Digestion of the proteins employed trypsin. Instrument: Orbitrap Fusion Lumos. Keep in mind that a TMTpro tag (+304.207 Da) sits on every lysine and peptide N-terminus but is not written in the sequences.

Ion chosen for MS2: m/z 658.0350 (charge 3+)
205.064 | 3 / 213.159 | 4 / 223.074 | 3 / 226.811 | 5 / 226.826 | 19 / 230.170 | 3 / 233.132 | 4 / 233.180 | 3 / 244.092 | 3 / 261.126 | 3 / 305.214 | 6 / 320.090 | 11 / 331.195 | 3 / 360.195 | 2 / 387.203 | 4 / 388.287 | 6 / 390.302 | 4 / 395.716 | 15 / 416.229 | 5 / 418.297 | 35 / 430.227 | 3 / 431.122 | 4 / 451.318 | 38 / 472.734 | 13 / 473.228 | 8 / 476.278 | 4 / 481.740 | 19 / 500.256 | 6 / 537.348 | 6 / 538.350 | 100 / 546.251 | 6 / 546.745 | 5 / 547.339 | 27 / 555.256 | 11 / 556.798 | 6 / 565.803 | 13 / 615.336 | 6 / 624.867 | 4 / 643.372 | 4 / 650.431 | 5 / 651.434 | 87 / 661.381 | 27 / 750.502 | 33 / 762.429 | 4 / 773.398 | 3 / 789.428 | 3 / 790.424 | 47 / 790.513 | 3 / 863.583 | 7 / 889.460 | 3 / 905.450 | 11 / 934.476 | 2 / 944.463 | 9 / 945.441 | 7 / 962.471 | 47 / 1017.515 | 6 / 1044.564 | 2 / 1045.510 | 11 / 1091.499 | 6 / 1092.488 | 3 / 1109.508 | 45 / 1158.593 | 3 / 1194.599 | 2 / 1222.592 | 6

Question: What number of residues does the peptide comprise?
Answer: It contains 12 residues.

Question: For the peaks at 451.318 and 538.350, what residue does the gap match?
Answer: A gap of 87.032 fits serine (S), residue mass 87.032.

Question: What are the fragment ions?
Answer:
451.318 → y1 +K
538.350 → y2 +S
651.434 → y3 +L
750.502 → y4 +V
863.583 → y5 +I
418.297 → b1 +I
547.339 → b2 +E
661.381 → b3 +N
790.424 → b4 +E
905.450 → b5 +N[Deamidated]
962.471 → b6 +G
1109.508 → b7 +M[Oxidation]
1222.592 → b8 +I
643.372 → b3-H2O
773.398 → b4-NH3
944.463 → b6-H2O
945.441 → b6-NH3
1045.510 → b7-CH4SO
1091.499 → b7-H2O
1092.488 → b7-NH3
1158.593 → b8-CH4SO
390.302 → a1
762.429 → a4
934.476 → a6
1194.599 → a8
205.064 → GM[Oxidation] internal
213.159 → IV internal
233.132 → M[Oxidation]I-CO internal
244.092 → EN internal
261.126 → M[Oxidation]I internal
320.090 → N[Deamidated]GM[Oxidation] internal
360.195 → M[Oxidation]IV internal
305.214 → cleaved tag

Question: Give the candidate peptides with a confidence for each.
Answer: IENEN[Deamidated]GM[Oxidation]IVLSK (prob. 0.99)